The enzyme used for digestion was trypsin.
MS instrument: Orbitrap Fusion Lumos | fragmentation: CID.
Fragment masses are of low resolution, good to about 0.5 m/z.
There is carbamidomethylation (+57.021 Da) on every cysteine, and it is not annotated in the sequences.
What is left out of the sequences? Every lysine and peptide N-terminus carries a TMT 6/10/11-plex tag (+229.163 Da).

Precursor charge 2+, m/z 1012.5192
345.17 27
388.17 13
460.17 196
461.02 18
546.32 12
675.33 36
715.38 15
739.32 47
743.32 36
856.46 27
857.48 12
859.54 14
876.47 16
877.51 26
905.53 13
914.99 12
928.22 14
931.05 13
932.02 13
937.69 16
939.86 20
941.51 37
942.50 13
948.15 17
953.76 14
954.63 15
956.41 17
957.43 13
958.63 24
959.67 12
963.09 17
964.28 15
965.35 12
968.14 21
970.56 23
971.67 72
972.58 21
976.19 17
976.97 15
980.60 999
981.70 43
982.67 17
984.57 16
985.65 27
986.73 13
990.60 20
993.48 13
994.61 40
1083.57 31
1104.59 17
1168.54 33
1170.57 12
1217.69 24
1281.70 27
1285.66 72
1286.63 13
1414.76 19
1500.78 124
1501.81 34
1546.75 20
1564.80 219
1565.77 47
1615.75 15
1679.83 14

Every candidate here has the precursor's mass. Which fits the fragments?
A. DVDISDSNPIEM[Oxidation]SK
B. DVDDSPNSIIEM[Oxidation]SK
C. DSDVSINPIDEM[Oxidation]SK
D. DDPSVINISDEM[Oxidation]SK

D.

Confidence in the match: 0.99
Ions assigned:
345.17 → b1
460.17 → b2
461.02 → b2 M+1
739.32 → y4
743.32 → b5
856.46 → b6
857.48 → b6 M+1
941.51 → y6
970.56 → b7
1083.57 → b8
1168.54 → y8
1170.57 → b9
1281.70 → y9
1285.66 → b10
1286.63 → b10 M+1
1564.80 → y12
1565.77 → y12 M+1